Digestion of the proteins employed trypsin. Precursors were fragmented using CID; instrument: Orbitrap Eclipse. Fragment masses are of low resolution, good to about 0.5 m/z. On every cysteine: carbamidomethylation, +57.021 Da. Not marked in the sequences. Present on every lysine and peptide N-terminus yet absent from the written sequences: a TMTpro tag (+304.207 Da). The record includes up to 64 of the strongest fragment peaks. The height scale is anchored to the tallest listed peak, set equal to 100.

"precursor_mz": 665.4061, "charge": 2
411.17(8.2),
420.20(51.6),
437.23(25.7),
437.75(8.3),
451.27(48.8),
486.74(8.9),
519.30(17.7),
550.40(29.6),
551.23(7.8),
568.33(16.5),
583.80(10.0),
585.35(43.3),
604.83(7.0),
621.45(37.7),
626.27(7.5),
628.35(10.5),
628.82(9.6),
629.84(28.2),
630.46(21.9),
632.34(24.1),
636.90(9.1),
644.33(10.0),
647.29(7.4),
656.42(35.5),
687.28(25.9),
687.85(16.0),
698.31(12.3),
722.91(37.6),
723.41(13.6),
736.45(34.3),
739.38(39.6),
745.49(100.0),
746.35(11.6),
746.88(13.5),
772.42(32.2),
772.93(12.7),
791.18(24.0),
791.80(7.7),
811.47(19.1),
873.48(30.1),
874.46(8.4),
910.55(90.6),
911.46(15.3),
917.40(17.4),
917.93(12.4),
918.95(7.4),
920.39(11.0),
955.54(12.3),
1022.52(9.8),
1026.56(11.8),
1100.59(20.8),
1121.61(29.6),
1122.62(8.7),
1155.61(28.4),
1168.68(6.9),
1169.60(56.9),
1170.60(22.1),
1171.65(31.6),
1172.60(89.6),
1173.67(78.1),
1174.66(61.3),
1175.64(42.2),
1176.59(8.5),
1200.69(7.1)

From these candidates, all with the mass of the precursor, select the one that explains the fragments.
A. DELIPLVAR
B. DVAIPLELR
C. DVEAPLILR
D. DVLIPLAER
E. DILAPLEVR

The answer is D. b and y ions matched to peaks: 3 for A, 5 for B, 5 for C, 11 for D and 3 for E.

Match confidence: 0.99
Peak identities: 420.20: b1, 519.30: b2, 585.35: y5, 632.34: b3, 656.42: parent-H2O++, 698.31: y6, 745.49: b4, 746.35: b4 13C, 811.47: y7, 910.55: y8, 911.46: y8 13C, 955.54: b6, 1026.56: b7, 1155.61: b8